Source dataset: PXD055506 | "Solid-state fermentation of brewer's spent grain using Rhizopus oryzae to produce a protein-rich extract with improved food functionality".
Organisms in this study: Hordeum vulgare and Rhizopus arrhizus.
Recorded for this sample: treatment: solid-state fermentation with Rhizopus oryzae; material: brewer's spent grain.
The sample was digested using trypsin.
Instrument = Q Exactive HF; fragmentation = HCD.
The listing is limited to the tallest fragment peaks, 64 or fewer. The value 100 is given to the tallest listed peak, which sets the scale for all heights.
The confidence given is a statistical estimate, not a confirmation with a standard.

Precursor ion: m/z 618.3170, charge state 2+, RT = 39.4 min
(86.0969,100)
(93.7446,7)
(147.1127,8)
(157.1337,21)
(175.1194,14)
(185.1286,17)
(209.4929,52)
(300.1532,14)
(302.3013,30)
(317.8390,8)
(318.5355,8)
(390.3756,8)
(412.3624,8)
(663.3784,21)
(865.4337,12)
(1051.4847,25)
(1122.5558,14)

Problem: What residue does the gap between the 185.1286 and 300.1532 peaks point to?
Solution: With a residue mass of 115.0269, aspartate (D) matches the gap of 115.0246.

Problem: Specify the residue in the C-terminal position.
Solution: Arginine, R.

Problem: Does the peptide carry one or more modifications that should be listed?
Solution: No modification to report.

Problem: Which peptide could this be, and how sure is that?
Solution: IADASDLFLDR
Posterior probability: 99%

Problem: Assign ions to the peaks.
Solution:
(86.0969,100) [imm(L/I)]
(93.7446,7) [n/a]
(147.1127,8) [n/a]
(157.1337,21) [a2]
(175.1194,14) [y1]
(185.1286,17) [b2]
(209.4929,52) [n/a]
(300.1532,14) [b3]
(302.3013,30) [n/a]
(317.8390,8) [n/a]
(318.5355,8) [n/a]
(390.3756,8) [n/a]
(412.3624,8) [n/a]
(663.3784,21) [y5]
(865.4337,12) [y7]
(1051.4847,25) [y9]
(1122.5558,14) [y10]